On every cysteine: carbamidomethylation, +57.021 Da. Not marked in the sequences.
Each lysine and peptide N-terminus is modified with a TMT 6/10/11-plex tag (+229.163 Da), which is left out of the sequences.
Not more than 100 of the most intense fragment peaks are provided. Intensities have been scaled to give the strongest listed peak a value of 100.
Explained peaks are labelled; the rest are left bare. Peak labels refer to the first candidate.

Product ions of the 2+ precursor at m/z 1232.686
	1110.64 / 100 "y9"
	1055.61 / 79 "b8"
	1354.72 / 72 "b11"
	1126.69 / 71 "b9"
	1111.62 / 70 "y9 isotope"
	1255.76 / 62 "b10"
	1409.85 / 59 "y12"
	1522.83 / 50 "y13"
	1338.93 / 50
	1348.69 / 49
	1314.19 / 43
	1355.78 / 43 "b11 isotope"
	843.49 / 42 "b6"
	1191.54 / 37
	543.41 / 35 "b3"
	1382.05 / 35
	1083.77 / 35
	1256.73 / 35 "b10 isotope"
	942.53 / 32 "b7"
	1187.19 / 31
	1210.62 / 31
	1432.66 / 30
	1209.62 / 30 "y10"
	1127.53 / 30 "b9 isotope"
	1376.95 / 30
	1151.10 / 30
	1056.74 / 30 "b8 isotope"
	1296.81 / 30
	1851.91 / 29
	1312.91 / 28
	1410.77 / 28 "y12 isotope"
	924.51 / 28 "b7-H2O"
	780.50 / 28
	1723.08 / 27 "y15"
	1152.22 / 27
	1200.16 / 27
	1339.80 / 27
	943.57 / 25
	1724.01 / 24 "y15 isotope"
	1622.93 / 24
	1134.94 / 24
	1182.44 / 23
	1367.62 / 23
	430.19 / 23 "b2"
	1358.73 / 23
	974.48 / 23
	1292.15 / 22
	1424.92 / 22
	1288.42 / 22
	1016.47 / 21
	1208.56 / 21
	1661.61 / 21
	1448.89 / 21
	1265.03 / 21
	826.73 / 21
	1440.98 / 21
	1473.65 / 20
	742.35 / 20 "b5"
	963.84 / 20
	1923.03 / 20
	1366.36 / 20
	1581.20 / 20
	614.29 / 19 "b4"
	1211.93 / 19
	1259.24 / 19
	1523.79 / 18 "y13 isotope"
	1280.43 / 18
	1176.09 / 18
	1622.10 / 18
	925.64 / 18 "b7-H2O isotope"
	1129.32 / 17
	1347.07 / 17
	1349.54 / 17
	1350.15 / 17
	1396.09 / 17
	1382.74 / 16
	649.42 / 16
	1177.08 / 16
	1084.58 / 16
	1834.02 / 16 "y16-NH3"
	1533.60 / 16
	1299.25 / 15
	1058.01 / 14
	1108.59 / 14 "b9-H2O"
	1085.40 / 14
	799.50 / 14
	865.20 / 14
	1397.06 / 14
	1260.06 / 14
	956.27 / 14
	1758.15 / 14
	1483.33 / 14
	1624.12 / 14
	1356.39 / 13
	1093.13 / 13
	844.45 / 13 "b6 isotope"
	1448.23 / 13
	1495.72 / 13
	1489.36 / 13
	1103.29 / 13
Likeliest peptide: EALAQTVLAEVPTQLVSYFR
Confidence: almost certain
Modified residues: only the fixed ones
Chemical formula: C110[13C]4H183N26[15N]O33
Calculated monoisotopic mass: 2463.3576 Da
Intensity explained: 41%
Backbone bonds with an ion: 10 of 19
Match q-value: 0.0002
Source protein: Copine-1 (CPNE1, Q99829)

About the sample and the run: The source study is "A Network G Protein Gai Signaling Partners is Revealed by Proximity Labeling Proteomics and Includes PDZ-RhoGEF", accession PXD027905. Organism: Homo sapiens. Reduction with DTT, chloroacetamide alkylation, trypsin digestion, C18 desalting, TMT10plex labeling, pooled, high-pH reversed-phase fractionation into 8 fractions; nano-LC C18 50 cm, Orbitrap Fusion, multinotch SPS-MS3 quantitation. Digest: trypsin. Data were collected with CID fragmentation on Orbitrap Fusion. MS2 resolution: low (0.5 m/z tolerance).